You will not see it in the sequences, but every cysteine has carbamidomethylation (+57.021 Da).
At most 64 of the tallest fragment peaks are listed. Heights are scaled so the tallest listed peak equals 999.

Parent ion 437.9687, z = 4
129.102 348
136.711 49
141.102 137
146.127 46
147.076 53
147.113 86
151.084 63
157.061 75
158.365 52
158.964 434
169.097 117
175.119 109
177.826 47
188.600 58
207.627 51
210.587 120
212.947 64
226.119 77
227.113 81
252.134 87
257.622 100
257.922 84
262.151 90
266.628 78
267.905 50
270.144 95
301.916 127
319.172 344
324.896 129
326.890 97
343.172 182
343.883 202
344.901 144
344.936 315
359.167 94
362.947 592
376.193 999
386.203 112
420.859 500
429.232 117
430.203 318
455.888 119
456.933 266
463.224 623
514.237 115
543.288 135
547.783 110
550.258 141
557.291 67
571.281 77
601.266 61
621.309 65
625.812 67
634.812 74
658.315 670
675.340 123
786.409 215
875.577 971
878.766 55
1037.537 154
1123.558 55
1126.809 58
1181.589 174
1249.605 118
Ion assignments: 175.119 [y1+ +R] | 262.151 [y2+ +S] | 319.172 [y3+ +G] | 376.193 [y4+ +G] | 188.600 [y4++] | 463.224 [y5+ +S] | 550.258 [y6+ +S] | 430.203 [b4+] | 543.288 [b5+ +L] | 658.315 [b6+ +D] | 786.409 [b7+ +K] | 151.084 [y3-H2O++] | 359.167 [y4-NH3+] | 266.628 [y6-H2O++] | 227.113 [b2-NH3+] | 1037.537 [b10-H2O+] | 547.783 [b11-H2O++] | 1181.589 [b12-H2O+] | 634.812 [b13-H2O++] | 252.134 [int PAT-H2O] | 270.144 [int PAT] | 343.172 [int RAD]
Peptide matches:
1) SRADLDKPATGSSSGGSR, near certain, 99%
Protein: Putative iron/lead transporter (NVIE_013460, A0A060HJ83)
Protein positions: 760-777
Species: Nitrososphaera viennensis
Neutral mass: 1747.846 Da
Order taken from the database: S1-D4, P8-S12

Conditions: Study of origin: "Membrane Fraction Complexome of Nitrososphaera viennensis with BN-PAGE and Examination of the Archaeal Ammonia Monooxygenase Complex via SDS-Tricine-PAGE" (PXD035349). The analysed material came from Nitrososphaera viennensis EN76. The sample: strain: EN76; material: membrane fraction; medium: freshwater medium with ammonium chloride and pyruvate; setting: continuous bioreactor culture; extract: n-dodecyl-beta-D-maltoside solubilised membrane proteins, gel bands. The sample was digested using trypsin. The mass spectrometer was Q Exactive HF. Fragments with a clear isotope pattern were recalculated as singly charged ions.